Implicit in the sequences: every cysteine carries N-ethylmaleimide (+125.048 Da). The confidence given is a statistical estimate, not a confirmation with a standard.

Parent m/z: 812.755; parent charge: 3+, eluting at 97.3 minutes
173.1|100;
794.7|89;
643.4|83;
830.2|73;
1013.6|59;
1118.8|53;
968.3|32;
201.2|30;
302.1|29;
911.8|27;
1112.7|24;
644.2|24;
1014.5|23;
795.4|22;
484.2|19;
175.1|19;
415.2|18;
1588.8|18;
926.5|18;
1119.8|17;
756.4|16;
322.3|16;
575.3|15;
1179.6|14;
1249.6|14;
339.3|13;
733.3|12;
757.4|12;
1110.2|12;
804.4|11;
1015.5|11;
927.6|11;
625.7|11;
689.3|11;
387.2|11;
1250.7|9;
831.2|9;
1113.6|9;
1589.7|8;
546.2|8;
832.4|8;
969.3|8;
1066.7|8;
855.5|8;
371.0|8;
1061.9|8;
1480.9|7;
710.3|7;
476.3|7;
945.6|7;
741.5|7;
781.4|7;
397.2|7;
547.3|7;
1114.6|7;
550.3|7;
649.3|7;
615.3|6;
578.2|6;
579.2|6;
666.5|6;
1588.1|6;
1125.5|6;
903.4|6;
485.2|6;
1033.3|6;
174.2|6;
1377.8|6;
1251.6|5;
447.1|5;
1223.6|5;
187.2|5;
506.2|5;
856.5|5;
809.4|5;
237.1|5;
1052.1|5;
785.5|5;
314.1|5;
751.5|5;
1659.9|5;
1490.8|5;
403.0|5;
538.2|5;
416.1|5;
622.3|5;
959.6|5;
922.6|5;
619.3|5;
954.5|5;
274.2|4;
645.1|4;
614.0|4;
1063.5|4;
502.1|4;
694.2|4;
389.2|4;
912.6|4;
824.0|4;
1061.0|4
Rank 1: SIN[+0.9840]GELYAPLQHVSAVLPGGAADR (90%)
PTMs: deamidation on N3
Theoretical neutral mass: 2435.2445 Da
Share of listed intensity explained: 62%
Bond coverage: 17 of 23
Precursor neutral mass: 2435.243 Da
Residues whose order the peaks leave open: S1-I2, G4-E5, G19-D23
Identified fragments:
mz,ion
175.1,y1
546.2,y6
643.4,y7
322.3,y7²⁺
756.4,y8
855.5,y9
926.5,y10
1013.6,y11
1112.7,y12
1249.6,y13
625.7,y13²⁺
1377.8,y14
689.3,y14²⁺
1490.8,y15
794.7,y16²⁺
830.2,y17²⁺
911.8,y18²⁺
968.3,y19²⁺
1061.0,y21²⁺
1118.8,y22²⁺
201.2,b2
502.1,b5
615.3,b6
415.2,y4-NH3
484.2,b5-H2O
173.1,a2
416.1,y4-NH3 isotope
644.2,y7 isotope
856.5,y9 isotope
927.6,y10 isotope
1014.5,y11 isotope
1113.6,y12 isotope
1250.7,y13 isotope

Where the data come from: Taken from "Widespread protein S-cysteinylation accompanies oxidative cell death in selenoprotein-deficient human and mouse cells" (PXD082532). Species listed for the study: Homo sapiens and Mus musculus. The sample: extract: in-gel tryptic digest. Digestion: trypsin. Acquisition: HCD on Orbitrap Fusion Lumos. The fragment scans are low resolution (about ±0.5 m/z).